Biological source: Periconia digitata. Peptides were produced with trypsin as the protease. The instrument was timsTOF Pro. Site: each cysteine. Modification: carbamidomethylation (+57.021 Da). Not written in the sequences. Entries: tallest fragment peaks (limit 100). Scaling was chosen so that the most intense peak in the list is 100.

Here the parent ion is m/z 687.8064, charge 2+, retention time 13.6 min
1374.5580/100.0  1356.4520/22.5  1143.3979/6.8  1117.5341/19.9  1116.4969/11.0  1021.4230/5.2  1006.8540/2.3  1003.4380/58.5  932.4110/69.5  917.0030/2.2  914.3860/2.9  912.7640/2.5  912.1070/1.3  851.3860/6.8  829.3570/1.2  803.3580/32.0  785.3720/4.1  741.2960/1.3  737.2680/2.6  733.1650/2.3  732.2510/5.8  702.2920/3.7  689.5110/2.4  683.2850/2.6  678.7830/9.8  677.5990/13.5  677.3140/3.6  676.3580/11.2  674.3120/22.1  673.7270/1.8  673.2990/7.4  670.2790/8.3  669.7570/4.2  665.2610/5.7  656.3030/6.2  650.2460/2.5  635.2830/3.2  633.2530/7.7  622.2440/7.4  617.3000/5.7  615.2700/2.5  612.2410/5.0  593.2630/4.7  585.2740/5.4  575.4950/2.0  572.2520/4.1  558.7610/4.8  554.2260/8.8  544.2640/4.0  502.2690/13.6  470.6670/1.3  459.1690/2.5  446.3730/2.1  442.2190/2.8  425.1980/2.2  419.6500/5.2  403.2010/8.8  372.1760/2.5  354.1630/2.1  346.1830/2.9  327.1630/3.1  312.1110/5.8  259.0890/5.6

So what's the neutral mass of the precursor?
By the relation M = (m/z − 1.00728) × 2, M is 1373.598 Da.

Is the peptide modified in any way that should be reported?
No, there is none to report.

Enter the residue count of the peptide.
Its length is 14 residues.

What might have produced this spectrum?
1) EELAEEGDVGGGGR | 0.99

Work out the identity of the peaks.
b2 (259.0890) | y4 (346.1830) | b3-H2O (354.1630) | b3 (372.1760) | y5 (403.2010) | b4-H2O (425.1980) | y6 (502.2690) | y12(2+) (558.7610) | b5 (572.2520) | y7 (617.3000) | y8-H2O (656.3030) | y8 (674.3120) | b6-H2O (683.2850) | y9 (803.3580) | y10-H2O (914.3860) | y10 (932.4110) | y11 (1003.4380)

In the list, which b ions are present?
b2, b3 and b5.

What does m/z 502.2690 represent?
Ion y6 is the peak at m/z 502.2690: the last 6 residues (VGGGGR), charge 1+.

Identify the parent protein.
DUF3074 domain-containing protein (PDIGIT_LOCUS6157, A0A9W4UBE3), residues 665 to 678.

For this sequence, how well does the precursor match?
Compared with the calculated m/z (687.8102), the error amounts to -5.6 ppm.